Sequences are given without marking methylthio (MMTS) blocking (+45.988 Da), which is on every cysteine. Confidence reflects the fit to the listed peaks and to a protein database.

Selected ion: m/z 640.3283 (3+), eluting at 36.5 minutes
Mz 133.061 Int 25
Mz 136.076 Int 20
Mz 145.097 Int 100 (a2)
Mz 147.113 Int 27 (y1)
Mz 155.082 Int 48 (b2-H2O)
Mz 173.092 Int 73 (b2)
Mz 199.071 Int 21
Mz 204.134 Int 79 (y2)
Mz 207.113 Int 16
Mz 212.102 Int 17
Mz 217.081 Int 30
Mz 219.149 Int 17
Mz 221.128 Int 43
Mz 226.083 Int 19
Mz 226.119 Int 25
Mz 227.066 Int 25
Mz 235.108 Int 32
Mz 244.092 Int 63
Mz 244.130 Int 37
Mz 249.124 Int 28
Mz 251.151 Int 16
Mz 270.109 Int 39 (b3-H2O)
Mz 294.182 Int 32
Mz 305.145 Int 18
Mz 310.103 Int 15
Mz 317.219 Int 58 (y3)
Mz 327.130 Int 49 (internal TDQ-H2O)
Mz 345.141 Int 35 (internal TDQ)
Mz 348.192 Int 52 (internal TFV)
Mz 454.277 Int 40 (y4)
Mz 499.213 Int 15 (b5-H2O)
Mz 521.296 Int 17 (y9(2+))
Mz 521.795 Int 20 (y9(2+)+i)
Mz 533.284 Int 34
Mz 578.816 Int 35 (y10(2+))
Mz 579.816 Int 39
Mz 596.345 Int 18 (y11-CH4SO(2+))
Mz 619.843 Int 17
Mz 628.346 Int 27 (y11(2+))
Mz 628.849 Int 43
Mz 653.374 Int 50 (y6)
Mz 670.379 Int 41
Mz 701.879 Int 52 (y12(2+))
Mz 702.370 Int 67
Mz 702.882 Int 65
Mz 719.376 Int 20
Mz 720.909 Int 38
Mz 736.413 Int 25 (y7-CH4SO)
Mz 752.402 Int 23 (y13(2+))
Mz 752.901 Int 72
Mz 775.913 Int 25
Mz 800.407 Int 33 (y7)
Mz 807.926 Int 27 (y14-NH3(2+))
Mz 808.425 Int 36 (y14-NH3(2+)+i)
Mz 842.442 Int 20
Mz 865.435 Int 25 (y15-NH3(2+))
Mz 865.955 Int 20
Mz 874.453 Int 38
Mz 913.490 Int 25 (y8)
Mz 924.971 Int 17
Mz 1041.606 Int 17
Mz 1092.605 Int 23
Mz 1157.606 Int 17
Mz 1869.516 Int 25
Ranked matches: {"ATDQTFVDKLM[+15.9949]AQHLGK": "99%"}
Chemical formula: C83H135N23O27S
Precursor mass error: +0.6 ppm
Explained intensity: 47%
Bond coverage: 13 of 16
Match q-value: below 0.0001
Source protein: Myosin heavy chain, muscle-like isoform X2 (LOC103524328, A0A3Q0JLG5)
Species: Diaphorina citri
Neutral mass: 1917.963 Da

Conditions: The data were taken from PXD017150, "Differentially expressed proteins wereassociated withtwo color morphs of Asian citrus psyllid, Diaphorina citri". The biological source of the sample is Diaphorina citri. enzyme=trypsin. The instrument was Q Exactive.